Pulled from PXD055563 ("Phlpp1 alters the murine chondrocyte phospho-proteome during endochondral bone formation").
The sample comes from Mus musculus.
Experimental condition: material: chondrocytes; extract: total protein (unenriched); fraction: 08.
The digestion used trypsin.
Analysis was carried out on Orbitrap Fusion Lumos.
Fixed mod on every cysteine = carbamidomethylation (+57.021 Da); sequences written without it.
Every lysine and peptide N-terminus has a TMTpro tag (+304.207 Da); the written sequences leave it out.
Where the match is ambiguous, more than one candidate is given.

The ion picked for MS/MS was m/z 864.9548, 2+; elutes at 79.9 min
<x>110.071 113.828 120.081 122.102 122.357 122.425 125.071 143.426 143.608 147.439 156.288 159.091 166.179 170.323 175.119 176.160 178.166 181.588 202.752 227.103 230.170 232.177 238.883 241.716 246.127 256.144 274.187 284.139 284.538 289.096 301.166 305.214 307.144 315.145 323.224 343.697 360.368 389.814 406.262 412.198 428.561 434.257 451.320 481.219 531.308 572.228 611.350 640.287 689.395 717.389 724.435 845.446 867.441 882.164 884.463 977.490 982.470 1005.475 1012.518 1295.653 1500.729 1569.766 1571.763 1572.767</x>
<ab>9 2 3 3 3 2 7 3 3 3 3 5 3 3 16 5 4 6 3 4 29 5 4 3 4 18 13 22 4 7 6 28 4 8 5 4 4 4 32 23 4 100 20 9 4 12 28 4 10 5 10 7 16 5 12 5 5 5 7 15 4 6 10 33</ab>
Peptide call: EPWQCICK (very high, 99%)
Mods: only the fixed ones | Chemical formula: C64[13C]14H123N15[15N]4O20S2 | Calculated mass: 1727.8984 Da | Precursor mass error: -2.0 ppm | Bonds covered: 7 of 7 | Protein's organism: Mus musculus | Measured neutral mass: 1727.895 Da
Assignments: 159.091 -> imm. W, 256.144 -> internal PW-28, 284.139 -> internal PW, 289.096 -> internal QC, 305.214 -> cleaved tag, 315.145 -> internal WQ, 406.262 -> a1, 412.198 -> internal PWQ, 434.257 -> b1, 451.320 -> y1, 531.308 -> b2, 572.228 -> internal PWQC, 611.350 -> y2, 689.395 -> a3, 717.389 -> b3, 724.435 -> y3, 845.446 -> b4, 867.441 -> y4-17, 884.463 -> y4, 1005.475 -> b5, 1012.518 -> y5, 1295.653 -> y7